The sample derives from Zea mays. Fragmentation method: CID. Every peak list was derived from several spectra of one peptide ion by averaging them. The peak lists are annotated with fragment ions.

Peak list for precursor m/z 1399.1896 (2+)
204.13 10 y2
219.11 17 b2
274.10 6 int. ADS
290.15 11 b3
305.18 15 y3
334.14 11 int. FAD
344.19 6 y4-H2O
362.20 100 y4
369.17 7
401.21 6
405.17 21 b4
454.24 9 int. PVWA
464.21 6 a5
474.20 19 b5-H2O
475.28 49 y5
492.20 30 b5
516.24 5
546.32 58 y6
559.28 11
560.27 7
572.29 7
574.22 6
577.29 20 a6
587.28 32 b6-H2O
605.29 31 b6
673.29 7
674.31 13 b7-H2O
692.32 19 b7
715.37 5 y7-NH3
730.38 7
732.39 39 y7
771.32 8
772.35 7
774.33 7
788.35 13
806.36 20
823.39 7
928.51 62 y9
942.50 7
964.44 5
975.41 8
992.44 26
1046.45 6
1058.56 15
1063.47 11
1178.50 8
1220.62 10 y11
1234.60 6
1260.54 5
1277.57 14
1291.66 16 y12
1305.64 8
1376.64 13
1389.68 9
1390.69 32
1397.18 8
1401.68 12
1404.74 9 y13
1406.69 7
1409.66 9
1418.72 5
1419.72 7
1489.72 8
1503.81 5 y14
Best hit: AFADSISN(deam)W(ox)ADVVIAYEPVWAIGTGK (prob. 0.99)
Molecular formula: C130H189N29O40 | Monoisotopic mass: 2796.3647 Da | Share of listed intensity explained: 64% | Backbone bonds with an ion: 17 of 25 | Order not fixed by the main ion series: A1-F2, N8-V12, Y16-E17, P18-V19, G25-K26